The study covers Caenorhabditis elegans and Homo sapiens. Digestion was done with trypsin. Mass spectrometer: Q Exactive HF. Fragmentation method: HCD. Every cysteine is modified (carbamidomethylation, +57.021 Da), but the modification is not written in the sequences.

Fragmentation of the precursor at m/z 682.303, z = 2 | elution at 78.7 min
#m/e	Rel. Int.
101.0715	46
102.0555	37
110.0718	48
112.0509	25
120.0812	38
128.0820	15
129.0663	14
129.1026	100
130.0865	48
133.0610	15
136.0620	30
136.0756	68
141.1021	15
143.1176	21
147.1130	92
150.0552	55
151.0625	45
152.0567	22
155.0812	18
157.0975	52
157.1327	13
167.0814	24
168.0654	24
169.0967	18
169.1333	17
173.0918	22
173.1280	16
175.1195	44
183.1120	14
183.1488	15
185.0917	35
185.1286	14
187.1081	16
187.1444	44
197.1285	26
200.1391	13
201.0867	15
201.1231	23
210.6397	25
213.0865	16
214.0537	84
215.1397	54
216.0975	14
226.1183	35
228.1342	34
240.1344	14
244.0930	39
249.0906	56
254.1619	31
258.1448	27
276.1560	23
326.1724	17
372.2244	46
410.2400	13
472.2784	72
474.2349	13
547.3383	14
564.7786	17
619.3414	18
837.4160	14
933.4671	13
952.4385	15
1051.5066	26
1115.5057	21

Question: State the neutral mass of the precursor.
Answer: 1362.591 Da [(m/z − 1.00728) × 2].

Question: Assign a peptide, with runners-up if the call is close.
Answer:
- TM[Oxidation]YDAM[Oxidation]FPVEK 0.99

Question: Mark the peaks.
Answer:
- 102.0555: imm E
- 120.0812: imm F
- 129.1026: y(1)-H2O
- 130.0865: y(1)-NH3
- 136.0756: imm Y
- 147.1130: y(1)
- 185.0917: b(2)-CH4SO
- 249.0906: b(2)
- 258.1448: y(2)-H2O
- 276.1560: y(2)
- 326.1724: internal PVE
- 472.2784: y(4)
- 619.3414: y(5)
- 837.4160: y(7)
- 952.4385: y(8)
- 1051.5066: y(9)-CH4SO
- 1115.5057: y(9)

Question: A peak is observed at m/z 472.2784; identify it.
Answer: m/z 472.2784: y(4), the last 4 residues (PVEK), charge 1+.